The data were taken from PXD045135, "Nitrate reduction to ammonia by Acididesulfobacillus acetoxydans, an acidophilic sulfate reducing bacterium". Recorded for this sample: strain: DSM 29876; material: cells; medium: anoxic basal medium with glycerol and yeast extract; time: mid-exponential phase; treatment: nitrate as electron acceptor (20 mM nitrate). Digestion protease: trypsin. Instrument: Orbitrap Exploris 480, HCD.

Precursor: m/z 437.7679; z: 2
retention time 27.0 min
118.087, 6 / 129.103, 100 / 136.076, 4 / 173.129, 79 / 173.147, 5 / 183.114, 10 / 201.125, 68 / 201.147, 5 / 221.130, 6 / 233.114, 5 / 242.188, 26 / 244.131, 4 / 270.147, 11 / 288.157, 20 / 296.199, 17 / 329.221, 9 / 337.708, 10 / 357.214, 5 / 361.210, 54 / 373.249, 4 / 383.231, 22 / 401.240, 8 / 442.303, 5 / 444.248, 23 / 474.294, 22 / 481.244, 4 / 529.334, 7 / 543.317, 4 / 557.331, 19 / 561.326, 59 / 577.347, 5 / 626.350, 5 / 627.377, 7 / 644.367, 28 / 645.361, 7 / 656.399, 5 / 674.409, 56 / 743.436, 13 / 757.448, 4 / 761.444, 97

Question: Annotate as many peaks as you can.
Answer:
* 118.087 = y1
* 173.129 = a2
* 183.114 = b2-18
* 201.125 = b2
* 233.114 = y2
* 242.188 = internal LK
* 244.131 = internal KD
* 270.147 = internal SLS-18
* 288.157 = internal SLS
* 296.199 = b3-18
* 329.221 = internal SLK
* 337.708 = y6^2+
* 357.214 = internal LKD
* 361.210 = y3
* 373.249 = a4
* 383.231 = b4-18
* 401.240 = b4
* 442.303 = internal LSLK
* 444.248 = internal SLKD
* 474.294 = y4
* 543.317 = y5-18
* 561.326 = y5
* 656.399 = y6-18
* 674.409 = y6
* 743.436 = y7-18
* 757.448 = b7
* 761.444 = y7

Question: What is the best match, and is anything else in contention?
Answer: ISLSLKDV
Match confidence: very high

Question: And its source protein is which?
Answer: Protein tex (DEACI_0626, A0A8S0WX42), residues 731 to 738.